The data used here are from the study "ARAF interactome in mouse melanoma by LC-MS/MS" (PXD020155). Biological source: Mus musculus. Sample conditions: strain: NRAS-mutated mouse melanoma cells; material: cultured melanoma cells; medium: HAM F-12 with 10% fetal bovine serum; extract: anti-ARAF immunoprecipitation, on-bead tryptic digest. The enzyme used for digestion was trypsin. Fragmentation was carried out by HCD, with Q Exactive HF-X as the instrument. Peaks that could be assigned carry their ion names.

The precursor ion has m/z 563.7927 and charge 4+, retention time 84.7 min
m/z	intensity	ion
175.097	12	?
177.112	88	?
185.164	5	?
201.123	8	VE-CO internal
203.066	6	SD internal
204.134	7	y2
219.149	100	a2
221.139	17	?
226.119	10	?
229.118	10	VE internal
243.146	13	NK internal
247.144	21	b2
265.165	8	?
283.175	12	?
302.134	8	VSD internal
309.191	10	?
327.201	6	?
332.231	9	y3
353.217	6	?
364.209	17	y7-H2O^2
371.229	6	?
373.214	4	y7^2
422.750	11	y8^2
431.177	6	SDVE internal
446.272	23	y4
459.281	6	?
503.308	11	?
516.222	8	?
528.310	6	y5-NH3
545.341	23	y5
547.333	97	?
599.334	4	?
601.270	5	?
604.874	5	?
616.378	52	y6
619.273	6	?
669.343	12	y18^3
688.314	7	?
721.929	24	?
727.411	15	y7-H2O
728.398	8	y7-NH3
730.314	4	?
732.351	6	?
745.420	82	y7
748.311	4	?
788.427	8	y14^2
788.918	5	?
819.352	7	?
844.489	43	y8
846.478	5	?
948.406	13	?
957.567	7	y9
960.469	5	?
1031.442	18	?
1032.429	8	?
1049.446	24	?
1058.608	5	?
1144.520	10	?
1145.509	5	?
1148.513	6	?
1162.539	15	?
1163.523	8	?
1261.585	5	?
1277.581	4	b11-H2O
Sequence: FVSDVEKEMETLVEAVNKGK
Assignment confidence: 0.99
Theoretical neutral mass: 2251.1406 Da | From protein: Transcriptional repressor NF-X1 (Nfx1, B1AY10) | Location: 990-1009 | Species: Mus musculus | Observed mass: 2251.142 Da